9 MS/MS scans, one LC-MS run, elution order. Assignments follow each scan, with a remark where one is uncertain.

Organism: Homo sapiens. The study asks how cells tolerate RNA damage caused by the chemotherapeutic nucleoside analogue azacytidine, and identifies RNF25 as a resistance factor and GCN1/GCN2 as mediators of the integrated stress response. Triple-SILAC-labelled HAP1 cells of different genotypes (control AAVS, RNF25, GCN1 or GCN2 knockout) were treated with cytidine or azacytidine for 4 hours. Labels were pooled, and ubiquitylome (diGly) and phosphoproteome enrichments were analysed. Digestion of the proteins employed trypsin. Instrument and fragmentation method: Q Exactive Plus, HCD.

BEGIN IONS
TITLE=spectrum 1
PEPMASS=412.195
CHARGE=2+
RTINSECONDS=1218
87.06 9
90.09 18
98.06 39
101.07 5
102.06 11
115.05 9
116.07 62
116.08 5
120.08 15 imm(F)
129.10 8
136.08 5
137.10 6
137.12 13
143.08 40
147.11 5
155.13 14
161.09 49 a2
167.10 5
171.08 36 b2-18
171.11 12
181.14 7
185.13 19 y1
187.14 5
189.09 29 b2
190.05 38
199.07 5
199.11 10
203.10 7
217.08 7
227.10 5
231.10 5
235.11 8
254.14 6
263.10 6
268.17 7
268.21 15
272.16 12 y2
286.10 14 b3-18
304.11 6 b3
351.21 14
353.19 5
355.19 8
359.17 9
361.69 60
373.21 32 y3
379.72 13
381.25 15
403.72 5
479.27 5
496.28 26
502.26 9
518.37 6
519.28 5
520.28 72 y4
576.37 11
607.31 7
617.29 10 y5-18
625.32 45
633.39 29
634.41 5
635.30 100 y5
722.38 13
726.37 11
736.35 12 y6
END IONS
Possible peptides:
- STDFTSR[Label:13C(6)15N(4)] (99%)

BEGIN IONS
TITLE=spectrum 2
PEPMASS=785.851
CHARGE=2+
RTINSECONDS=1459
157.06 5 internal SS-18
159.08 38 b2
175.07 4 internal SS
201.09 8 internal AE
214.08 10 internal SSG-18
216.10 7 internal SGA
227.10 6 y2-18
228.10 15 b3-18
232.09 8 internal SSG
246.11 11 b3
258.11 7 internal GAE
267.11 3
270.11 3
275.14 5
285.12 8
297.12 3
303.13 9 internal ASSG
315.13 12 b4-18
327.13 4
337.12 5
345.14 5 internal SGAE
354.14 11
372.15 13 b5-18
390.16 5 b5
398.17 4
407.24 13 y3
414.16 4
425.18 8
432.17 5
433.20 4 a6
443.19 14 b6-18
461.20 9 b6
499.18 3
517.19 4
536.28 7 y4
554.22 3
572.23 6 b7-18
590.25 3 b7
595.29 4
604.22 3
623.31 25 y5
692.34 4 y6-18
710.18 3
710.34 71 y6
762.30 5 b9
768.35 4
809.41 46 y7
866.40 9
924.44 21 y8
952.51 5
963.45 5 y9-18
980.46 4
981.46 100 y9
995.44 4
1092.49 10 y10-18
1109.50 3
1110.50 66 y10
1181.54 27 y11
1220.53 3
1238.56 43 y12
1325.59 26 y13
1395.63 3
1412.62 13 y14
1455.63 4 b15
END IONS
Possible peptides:
- SASSGAEGDVSSER[Label:13C(6)]EP (99%)

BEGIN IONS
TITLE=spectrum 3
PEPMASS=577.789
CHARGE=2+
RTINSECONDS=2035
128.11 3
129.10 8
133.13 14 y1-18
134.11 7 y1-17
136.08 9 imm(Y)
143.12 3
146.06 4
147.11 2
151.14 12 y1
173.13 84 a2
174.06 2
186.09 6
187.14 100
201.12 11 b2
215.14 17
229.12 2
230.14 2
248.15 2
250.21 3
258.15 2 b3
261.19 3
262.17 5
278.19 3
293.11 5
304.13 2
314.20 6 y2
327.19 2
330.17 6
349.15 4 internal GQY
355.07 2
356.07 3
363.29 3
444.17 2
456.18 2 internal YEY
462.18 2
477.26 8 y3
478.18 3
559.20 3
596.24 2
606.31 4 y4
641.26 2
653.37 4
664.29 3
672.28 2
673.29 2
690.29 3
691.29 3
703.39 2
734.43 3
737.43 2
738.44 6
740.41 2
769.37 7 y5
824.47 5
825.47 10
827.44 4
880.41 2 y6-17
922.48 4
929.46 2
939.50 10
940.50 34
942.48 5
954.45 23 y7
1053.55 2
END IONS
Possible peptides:
- TVGQYEYYK[Label:2H(4)] (99%)

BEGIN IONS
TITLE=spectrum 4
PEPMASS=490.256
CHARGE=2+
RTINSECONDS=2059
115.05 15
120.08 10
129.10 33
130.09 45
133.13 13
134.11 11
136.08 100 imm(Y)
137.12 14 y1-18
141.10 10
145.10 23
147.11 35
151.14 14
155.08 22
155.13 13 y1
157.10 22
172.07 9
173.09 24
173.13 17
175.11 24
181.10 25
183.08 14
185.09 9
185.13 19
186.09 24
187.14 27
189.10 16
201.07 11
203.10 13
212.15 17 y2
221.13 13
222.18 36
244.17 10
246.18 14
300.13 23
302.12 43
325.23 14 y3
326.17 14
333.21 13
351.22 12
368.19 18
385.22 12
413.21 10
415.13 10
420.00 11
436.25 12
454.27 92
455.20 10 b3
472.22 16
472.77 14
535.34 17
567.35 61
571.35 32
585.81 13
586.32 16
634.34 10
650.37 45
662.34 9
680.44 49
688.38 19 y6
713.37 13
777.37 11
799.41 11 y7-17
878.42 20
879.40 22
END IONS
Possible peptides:
- YQYAELGK[Label:13C(6)15N(2)] (65%)
- none of these (35%)

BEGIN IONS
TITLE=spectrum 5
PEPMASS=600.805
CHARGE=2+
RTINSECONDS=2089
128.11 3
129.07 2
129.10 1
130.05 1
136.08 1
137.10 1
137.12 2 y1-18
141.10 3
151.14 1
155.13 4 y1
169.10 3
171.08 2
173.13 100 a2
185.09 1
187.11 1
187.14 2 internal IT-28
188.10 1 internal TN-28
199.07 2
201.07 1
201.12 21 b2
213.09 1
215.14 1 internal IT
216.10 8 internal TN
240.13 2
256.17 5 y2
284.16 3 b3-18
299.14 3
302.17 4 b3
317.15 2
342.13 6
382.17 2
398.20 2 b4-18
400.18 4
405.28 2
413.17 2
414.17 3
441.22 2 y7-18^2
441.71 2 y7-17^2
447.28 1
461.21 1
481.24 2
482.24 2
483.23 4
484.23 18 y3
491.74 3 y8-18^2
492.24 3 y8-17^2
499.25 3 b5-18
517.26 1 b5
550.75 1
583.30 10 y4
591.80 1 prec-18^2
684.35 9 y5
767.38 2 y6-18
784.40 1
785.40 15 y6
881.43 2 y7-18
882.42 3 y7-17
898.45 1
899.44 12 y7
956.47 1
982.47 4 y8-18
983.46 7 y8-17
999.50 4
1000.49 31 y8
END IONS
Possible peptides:
- SITNTTVC[+125.0477]TK[+8.0142] (90%)

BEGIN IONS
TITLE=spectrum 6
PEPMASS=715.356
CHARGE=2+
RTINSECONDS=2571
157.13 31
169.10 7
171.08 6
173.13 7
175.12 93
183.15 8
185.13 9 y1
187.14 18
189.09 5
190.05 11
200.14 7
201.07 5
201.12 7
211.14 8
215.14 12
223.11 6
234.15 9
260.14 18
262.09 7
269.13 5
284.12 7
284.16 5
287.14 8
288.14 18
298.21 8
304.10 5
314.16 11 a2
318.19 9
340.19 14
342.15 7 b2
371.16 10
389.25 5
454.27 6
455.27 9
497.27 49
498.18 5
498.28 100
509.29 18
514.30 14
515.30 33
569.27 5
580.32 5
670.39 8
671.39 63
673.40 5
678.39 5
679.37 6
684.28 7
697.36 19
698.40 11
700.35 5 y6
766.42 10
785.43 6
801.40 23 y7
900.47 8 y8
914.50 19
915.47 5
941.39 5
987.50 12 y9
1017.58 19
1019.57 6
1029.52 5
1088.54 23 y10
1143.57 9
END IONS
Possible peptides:
- LC[+125.0477]TSVTESEVAR[+10.0083] (70%)
- none of these (30%)

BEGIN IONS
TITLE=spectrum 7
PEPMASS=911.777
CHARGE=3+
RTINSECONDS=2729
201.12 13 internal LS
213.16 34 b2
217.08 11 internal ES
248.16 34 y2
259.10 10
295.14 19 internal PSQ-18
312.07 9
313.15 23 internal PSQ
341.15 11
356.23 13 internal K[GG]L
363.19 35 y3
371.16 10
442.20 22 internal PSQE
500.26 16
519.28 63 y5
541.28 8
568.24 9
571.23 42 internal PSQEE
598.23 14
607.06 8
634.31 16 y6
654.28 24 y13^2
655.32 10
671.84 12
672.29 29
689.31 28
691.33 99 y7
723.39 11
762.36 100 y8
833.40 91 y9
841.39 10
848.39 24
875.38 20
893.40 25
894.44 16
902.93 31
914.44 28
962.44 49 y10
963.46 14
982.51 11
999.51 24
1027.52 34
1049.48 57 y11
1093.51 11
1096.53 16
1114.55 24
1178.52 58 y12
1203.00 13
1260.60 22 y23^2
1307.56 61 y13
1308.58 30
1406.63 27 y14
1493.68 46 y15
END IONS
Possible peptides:
- LVPSQEETK[GG]LSVEESEAAGDGVDTK isolated at M+1 (98%)

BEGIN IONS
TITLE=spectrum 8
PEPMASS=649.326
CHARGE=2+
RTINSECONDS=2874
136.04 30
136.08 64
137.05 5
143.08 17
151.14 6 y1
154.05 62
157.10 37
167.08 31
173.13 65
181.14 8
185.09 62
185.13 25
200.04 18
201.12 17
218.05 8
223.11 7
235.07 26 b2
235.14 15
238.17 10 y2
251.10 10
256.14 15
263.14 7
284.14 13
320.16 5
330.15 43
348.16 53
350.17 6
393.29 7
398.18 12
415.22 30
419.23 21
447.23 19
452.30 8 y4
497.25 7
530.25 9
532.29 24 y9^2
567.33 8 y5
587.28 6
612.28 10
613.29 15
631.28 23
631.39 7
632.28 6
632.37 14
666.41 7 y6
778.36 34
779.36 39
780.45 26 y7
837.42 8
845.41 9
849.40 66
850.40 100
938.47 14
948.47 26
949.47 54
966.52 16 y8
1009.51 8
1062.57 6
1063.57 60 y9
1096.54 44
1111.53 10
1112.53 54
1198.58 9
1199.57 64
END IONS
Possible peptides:
- SM[Oxidation]PWNVDTLSK[Label:2H(4)] (90%)

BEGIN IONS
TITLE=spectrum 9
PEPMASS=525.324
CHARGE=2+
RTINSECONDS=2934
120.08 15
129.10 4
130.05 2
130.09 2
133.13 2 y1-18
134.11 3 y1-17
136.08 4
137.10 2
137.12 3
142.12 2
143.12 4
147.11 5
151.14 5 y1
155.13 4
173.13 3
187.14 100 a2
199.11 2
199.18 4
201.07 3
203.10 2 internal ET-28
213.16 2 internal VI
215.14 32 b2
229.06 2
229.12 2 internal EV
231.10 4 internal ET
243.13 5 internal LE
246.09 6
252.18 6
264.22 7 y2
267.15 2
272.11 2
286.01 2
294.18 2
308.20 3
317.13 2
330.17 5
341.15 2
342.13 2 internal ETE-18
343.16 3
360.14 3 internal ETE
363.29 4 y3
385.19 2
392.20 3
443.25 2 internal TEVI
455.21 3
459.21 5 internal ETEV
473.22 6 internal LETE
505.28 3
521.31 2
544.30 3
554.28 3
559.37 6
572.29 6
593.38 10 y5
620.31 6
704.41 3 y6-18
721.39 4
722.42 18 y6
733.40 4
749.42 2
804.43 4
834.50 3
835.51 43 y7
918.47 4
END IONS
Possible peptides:
- TLLETEVIK[Label:2H(4)] (99%)